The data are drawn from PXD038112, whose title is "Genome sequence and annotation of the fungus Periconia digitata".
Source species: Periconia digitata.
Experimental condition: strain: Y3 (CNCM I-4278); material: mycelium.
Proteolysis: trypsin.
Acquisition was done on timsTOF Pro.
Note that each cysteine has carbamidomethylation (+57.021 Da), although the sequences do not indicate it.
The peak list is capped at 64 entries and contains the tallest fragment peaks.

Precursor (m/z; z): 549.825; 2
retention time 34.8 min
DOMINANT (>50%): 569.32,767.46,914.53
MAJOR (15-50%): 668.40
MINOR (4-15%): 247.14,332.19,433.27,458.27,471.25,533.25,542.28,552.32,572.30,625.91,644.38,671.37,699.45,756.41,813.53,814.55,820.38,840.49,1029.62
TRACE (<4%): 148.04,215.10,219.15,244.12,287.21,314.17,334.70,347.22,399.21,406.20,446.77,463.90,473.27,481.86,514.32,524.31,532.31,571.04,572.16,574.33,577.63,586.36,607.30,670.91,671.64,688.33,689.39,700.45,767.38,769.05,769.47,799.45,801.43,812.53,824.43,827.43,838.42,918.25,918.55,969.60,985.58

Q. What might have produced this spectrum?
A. AIFVVPDLPK
Posterior probability: 90%

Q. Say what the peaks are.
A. 914.53 = y8, 767.46 = y7, 569.32 = y5, 668.40 = y6, 332.19 = b3, 334.70 = y6++, 514.32 = y9++

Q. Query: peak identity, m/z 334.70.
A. Ion: y6++. m/z: 334.70. Corresponds to the last 6 residues (VPDLPK), charge 2+.